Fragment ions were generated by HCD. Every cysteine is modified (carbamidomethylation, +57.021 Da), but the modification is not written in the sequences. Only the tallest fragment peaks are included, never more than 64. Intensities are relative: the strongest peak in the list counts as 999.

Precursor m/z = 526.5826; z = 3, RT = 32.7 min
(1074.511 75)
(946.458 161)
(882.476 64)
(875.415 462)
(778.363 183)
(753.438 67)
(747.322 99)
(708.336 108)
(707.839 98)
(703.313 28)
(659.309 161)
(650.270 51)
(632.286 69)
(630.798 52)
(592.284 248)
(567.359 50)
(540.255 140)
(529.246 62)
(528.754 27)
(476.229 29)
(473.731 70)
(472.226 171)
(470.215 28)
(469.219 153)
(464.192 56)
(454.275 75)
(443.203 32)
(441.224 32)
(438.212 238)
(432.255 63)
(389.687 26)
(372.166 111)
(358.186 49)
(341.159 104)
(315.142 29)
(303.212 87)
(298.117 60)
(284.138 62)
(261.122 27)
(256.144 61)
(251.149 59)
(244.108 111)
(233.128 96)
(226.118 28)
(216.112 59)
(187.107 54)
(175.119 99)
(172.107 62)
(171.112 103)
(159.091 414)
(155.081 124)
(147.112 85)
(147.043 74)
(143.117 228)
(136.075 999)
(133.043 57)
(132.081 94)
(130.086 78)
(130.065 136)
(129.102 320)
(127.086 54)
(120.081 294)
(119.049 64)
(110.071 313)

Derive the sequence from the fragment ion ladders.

Precursor: m/z 526.5826; charge: 3+; neutral mass: 1576.726 Da.

Starting from water plus a proton (19.018), the y series reads from the C-terminus:
y1 147.112: +128.094 = K
y2 303.212: +156.100 = R
y3 432.255: +129.043 = E
y4 592.284: +160.029 = C(+57.02)
y5 778.363: +186.079 = W
y6 875.415: +97.052 = P
y7 946.458: +71.043 = A
y8 1074.511: +128.053 = Q
From the final y ion to the full peptide (MH+): 503.22 = a stretch that the mass alone does not identify

b ladder from the N-terminus, baseline proton = 1.007:
b2 261.122: +260.115 = maybe L/I + M(+15.99), or P + Y; order not shown
b(n) 632.286: +371.164 = a stretch that the mass alone does not identify
b(n) 703.313: +71.027 = A

Joining the ladders at b 261.122 and y 1074.511: 243.11 = maybe D + K, or G + W; order not shown

These singly charged ions give only part of the sequence: [260.115][243.11]QAPWCERK.

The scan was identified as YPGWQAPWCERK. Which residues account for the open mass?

YP weighs 260.116, for the gap of 260.115.
GW weighs 243.101, for the gap of 243.11.
The peptide's calculated mass is 1576.725 Da.

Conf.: 0.99
Interpreted peaks: 147.112: y1 +K | 303.212: y2 +R | 432.255: y3 +E | 592.284: y4 +C | 778.363: y5 +W | 389.687: y5^2 | 875.415: y6 +P | 438.212: y6^2 | 946.458: y7 +A | 473.731: y7^2 | 1074.511: y8 +Q | 630.798: y9^2 +W | 659.309: y10^2 +G | 707.839: y11^2 +P | 472.226: y11^3 | 261.122: b2 +YP | 632.286: b5 +GWQ | 703.313: b6 +A | 129.102: y1-H2O | 130.086: y1-NH3 | 528.754: y8-H2O^2 | 529.246: y8-NH3^2 | 233.128: a2 | 127.086: internal-PG-CO | 155.081: internal-PG | 216.112: internal-GW-CO | 244.108: internal-GW | 256.144: internal-PW-CO | 284.138: internal-PW | 315.142: internal-WQ | 341.159: internal-PGW | 372.166: internal-GWQ | 443.203: internal-GWQA | 469.219: internal-PGWQ | 540.255: internal-PGWQA | 133.043: immonium C(cam) | 136.075: immonium Y | 159.091: immonium W | 708.336: y11^2 isotope